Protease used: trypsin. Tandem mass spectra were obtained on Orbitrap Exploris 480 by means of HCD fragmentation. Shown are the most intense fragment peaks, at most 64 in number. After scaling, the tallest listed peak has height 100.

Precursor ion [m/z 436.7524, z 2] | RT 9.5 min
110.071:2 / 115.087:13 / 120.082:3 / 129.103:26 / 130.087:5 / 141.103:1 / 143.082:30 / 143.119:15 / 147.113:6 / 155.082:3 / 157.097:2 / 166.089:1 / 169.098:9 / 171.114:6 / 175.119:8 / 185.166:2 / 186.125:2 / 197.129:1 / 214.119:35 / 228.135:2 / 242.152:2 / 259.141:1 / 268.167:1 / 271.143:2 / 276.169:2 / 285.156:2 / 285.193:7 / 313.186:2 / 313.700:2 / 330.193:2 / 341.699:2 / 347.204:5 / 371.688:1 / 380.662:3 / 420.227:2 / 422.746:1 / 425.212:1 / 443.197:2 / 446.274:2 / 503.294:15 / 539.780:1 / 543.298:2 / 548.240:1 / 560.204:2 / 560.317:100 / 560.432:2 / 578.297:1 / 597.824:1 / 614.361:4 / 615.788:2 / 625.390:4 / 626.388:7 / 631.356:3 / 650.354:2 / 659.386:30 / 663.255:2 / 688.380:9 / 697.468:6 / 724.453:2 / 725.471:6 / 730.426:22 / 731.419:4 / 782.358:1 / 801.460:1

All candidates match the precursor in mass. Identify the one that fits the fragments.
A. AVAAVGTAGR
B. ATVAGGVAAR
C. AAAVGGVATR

(C)
The b and y ion matches total 7 for A, 2 for B and 13 for C.

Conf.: firm, 99%
Labelled peaks: y1 +R = 175.119, y2 +T = 276.169, y3 +A = 347.204, y4 +V = 446.274, y5 +G = 503.294, y6 +G = 560.317, y7 +V = 659.386, y7++ = 330.193, y8 +A = 730.426, y9 +A = 801.460, b2 +AA = 143.082, b3 +A = 214.119, b4 +V = 313.186, y2-NH3 = 259.141, a2 = 115.087, a3 = 186.125, a4 = 285.193, int. VG-CO = 129.103, int. AV-CO = 143.119, int. VG = 157.097, int. AV = 171.114, int. AVG = 228.135, int. AAV = 242.152, int. AVGG = 285.156